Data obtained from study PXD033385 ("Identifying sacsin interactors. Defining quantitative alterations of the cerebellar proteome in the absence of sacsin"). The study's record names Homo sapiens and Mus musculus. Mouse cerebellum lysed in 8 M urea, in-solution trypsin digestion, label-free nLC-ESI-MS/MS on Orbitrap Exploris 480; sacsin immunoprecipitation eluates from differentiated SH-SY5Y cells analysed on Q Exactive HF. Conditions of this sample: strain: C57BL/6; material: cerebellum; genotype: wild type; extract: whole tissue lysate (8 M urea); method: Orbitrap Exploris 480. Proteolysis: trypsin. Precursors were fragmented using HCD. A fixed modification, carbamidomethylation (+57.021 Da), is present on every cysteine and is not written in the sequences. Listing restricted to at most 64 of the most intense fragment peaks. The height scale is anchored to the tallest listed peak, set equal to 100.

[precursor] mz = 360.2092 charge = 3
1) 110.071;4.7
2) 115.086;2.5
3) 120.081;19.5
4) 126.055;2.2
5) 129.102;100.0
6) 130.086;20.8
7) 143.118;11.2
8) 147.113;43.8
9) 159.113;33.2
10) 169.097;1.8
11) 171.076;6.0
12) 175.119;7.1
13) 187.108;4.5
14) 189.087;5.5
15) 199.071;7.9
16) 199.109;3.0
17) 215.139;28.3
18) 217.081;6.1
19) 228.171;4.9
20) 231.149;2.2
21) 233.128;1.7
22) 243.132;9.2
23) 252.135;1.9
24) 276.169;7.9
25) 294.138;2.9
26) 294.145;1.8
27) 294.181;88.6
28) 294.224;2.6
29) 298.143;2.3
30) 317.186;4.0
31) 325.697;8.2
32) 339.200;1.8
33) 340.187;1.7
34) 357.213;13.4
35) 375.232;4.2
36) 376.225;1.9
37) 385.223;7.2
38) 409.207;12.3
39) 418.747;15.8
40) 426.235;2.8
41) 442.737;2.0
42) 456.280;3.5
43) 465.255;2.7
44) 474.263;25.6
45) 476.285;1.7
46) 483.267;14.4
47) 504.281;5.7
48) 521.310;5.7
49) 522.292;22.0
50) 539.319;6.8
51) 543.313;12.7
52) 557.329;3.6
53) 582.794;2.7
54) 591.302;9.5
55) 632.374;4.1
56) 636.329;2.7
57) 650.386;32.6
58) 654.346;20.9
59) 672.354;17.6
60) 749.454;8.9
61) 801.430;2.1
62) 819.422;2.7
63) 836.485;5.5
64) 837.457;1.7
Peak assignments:
y1	147.113
y2	294.181
y3	409.207
y4	522.292
y5	650.386
y5^2	325.697
y6	749.454
y6^2	375.232
y7	836.485
y7^2	418.747
y8^2	483.267
b2	243.132
b5	557.329
y1-H2O	129.102
y1-NH3	130.086
y2-H2O	276.169
y4-H2O	504.281
y5-H2O	632.374
y5-NH3^2	317.186
y8-H2O^2	474.263
b5-H2O	539.319
a2	215.139
int SV-CO	159.113
int SV-H2O	169.097
int SV	187.108
int ES-CO	189.087
int ES-H2O	199.071
int ES	217.081
int VK	228.171
int KLD	357.213
int VKLD	456.280
Imm-F	120.081
Leading candidate: IESVKLDFK (0.99)
Molecular formula: C50H83N11O15
Calculated mass: 1077.6070 Da
Error: -1.1 ppm
Intensity explained: 79%
Bond coverage: 8 of 8
Precursor neutral mass: 1077.606 Da